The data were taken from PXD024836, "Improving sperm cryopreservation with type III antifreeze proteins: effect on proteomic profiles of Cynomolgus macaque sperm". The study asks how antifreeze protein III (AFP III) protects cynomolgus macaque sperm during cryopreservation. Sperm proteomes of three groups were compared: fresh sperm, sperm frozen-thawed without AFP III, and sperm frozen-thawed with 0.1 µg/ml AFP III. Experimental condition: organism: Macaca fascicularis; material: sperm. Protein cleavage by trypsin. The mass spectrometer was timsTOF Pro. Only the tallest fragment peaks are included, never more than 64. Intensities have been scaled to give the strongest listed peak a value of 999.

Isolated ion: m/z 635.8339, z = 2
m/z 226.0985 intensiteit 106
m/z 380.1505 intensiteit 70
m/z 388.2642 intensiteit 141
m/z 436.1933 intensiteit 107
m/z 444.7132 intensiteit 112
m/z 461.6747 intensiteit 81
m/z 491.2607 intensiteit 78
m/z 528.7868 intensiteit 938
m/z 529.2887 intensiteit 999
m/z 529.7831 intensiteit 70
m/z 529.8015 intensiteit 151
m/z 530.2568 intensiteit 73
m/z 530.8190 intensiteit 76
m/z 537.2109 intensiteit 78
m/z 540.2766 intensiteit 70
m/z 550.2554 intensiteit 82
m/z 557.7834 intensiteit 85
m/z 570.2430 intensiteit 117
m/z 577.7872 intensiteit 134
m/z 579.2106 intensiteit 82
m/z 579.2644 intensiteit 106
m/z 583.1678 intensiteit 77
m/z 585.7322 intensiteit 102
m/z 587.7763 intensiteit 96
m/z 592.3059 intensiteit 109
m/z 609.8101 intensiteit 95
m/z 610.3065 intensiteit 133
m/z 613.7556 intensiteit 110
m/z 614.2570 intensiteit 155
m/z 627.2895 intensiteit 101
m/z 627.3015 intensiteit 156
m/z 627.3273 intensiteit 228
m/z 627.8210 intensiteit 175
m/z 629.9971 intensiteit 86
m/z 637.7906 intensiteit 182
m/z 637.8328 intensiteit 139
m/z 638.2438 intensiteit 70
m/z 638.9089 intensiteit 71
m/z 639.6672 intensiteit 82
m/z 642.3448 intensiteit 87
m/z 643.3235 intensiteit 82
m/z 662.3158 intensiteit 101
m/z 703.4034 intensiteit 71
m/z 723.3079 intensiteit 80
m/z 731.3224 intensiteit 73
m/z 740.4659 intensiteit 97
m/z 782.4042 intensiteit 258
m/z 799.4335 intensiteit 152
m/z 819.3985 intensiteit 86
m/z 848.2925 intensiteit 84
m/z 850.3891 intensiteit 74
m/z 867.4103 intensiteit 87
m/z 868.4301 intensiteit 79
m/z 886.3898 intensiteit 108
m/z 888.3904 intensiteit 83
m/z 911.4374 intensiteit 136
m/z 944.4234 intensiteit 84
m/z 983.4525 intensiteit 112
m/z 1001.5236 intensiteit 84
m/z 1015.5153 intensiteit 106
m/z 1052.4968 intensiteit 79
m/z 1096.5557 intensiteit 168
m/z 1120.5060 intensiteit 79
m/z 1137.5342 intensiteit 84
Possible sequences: {"VDKEEERPLR": "50%"}
Interpreted peaks: {"y8 2+ isotope": 529.2887, "y8 2+": 528.7868, "y6-NH3": 782.4042, "p-NH3 2+": 627.3273, "b9": 1096.5557, "y6": 799.4335, "y9-NH3 2+": 577.7872, "b7-H2O": 868.4301, "b9-NH3 2+": 540.2766}